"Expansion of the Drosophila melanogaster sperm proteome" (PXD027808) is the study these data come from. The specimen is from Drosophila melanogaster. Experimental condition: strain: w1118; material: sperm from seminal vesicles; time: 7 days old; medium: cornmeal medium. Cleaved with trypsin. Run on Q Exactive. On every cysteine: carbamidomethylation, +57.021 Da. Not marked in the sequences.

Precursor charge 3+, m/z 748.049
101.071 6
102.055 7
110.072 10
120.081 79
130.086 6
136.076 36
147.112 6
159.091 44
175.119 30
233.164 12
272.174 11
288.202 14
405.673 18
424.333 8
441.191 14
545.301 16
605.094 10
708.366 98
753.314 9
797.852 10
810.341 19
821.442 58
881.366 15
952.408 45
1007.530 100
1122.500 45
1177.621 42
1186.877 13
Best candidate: GHAESAAEGAALGIWLYQELR (0.50); else GHAESAAEGAALGIWIYQELR (0.50)
Mass alone cannot separate the I and L versions.
Measured neutral mass: 2241.125 Da
Fragment assignments (first sequence):
m/z 101.071: imm. Q
m/z 102.055: imm. E
m/z 110.072: imm. H
m/z 136.076: imm. Y
m/z 159.091: imm. W
m/z 175.119: y1
m/z 288.202: y2
m/z 405.673: b9^2
m/z 441.191: b10^2
m/z 545.301: y4
m/z 708.366: y5
m/z 753.314: b8
m/z 810.341: b9
m/z 821.442: y6
m/z 881.366: b10
m/z 952.408: b11
m/z 1007.530: y7
m/z 1122.500: b13
m/z 1177.621: y9